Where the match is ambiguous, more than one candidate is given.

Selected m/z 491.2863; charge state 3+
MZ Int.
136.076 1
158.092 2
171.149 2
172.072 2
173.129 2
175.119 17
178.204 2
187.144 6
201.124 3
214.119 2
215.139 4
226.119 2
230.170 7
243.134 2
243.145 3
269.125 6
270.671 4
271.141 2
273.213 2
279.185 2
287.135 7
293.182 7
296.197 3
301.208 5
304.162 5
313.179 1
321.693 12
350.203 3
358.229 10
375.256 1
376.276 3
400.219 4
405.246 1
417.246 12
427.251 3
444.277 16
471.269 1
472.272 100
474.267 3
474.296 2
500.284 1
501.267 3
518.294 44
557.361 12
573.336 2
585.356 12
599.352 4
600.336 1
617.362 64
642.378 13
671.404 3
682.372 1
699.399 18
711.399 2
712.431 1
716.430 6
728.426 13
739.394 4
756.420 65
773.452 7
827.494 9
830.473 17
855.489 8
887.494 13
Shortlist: {"[+229.1629]-AGNLGGGVVTIER": "firm"}
Mods: a TMT 6/10/11-plex tag on the N-terminus; Precursor mass error: +0.9 ppm; Share of listed intensity explained: 89%; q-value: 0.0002; Protein: Large ribosomal subunit protein eL22 (Rpl22, P67984); Position in protein: 53-65; Protein's organism: Mus musculus; Neutral mass: 1470.837 Da; Order taken from the database: none
Peak assignments:
175.119  y1+
304.162  y2+
417.246  y3+
518.294  y4+
617.362  y5+
716.430  y6+
773.452  y7+
830.473  y8+
887.494  y9+
301.208  b1+
358.229  b2+
472.272  b3+
585.356  b4+
642.378  b5+
699.399  b6+
756.420  b7+
855.489  b8+
158.092  y1-NH3+
287.135  y2-NH3+
400.219  y3-NH3+
500.284  y4-H2O+
501.267  y4-NH3+
599.352  y5-H2O+
600.336  y5-NH3+
350.203  y6-NH3++
682.372  b6-NH3+
739.394  b7-NH3+
273.213  a1+
444.277  a3+
557.361  a4+
671.404  a6+
728.426  a7+
827.494  a8+
172.072  GN internal
173.129  VT-CO internal
187.144  TI-CO internal
201.124  VT internal
214.119  GGV internal
215.139  TI internal
243.134  IE internal
271.141  GGGV internal
230.170  cleaved tag

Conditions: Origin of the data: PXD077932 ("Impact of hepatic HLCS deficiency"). Material from Mus musculus was analysed. Recorded for this sample: run type: fraction series; material: liver; genotype: Hlcs floxed; time: 24 h fasted; tmt mix: eGFP-injected control and iCre-injected Hlcs liver knockout; fraction: 13. Digestion protease: trypsin. Acquired on Orbitrap Fusion Lumos with HCD.